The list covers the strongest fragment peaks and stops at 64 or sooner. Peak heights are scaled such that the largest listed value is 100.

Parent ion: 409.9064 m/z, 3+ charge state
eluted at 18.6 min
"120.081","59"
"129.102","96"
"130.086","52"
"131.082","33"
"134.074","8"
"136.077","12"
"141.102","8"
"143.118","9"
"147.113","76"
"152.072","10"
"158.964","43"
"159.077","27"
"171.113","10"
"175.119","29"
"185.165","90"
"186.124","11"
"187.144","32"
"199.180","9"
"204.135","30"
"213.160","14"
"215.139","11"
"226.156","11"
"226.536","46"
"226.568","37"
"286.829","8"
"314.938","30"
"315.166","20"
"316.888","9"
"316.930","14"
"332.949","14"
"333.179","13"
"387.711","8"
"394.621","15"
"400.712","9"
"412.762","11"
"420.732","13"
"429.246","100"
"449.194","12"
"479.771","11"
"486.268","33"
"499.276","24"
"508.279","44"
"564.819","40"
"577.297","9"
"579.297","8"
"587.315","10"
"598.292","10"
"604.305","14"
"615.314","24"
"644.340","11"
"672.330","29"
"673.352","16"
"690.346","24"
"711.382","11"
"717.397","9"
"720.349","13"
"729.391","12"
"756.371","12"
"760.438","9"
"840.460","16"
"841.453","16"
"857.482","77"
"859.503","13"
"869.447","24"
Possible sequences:
1. VLGTPSREQIK (prob. 0.99)
Calculated mass: 1226.6983 Da | Bonds covered: 7 of 10 | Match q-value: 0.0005 | Observed mass: 1226.697 Da | Residues the ladder does not order: S6-E8, Q9-I10
Marked peaks:
"120.081","59" [?]
"129.102","96" [y1-H2O]
"130.086","52" [y1-NH3]
"131.082","33" [?]
"134.074","8" [?]
"136.077","12" [?]
"141.102","8" [?]
"143.118","9" [?]
"147.113","76" [y1]
"152.072","10" [?]
"158.964","43" [?]
"159.077","27" [?]
"171.113","10" [?]
"175.119","29" [?]
"185.165","90" [a2]
"186.124","11" [?]
"187.144","32" [?]
"199.180","9" [?]
"204.135","30" [?]
"213.160","14" [b2]
"215.139","11" [?]
"226.156","11" [?]
"226.536","46" [?]
"226.568","37" [?]
"286.829","8" [?]
"314.938","30" [?]
"315.166","20" [?]
"316.888","9" [?]
"316.930","14" [?]
"332.949","14" [?]
"333.179","13" [?]
"387.711","8" [?]
"394.621","15" [?]
"400.712","9" [?]
"412.762","11" [?]
"420.732","13" [b8++]
"429.246","100" [y7++]
"449.194","12" [?]
"479.771","11" [y8++]
"486.268","33" [?]
"499.276","24" [y9-H2O++]
"508.279","44" [y9++]
"564.819","40" [y10++]
"577.297","9" [?]
"579.297","8" [?]
"587.315","10" [?]
"598.292","10" [int(PSREQ)]
"604.305","14" [?]
"615.314","24" [?]
"644.340","11" [?]
"672.330","29" [?]
"673.352","16" [?]
"690.346","24" [?]
"711.382","11" [int(PSREQI)]
"717.397","9" [?]
"720.349","13" [?]
"729.391","12" [?]
"756.371","12" [?]
"760.438","9" [y6]
"840.460","16" [b8]
"841.453","16" [?]
"857.482","77" [y7]
"859.503","13" [?]
"869.447","24" [?]

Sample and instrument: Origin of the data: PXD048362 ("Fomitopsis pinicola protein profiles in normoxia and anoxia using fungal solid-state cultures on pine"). This one is from Fomitopsis pinicola. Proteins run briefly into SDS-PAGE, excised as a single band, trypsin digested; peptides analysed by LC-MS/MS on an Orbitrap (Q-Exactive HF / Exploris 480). enzyme=trypsin. Spectra were acquired on Orbitrap Exploris 480.